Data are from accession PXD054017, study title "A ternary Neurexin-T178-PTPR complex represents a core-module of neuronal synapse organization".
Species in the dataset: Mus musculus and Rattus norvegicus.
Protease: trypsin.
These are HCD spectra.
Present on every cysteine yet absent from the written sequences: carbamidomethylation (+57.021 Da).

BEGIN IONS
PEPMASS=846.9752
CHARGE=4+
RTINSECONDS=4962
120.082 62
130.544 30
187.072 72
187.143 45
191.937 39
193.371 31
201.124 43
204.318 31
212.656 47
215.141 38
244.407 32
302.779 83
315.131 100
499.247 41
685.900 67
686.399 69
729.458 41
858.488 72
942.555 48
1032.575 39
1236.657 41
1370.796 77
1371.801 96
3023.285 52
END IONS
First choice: DAQIADILSTAGTVVTITIMPAFIFEHIIKR [0.60]
Neutral mass: 3383.872 Da
Assignments: immonium F at 120.082, b2 at 187.072, internal TI-CO at 187.143, internal LS at 201.124, internal TI at 215.141, b3 at 315.131, b5 at 499.247, y11++ at 685.900, y11++ iso1 at 686.399, y14++ at 858.488, y7 at 942.555, y11 at 1370.796, y11 iso1 at 1371.801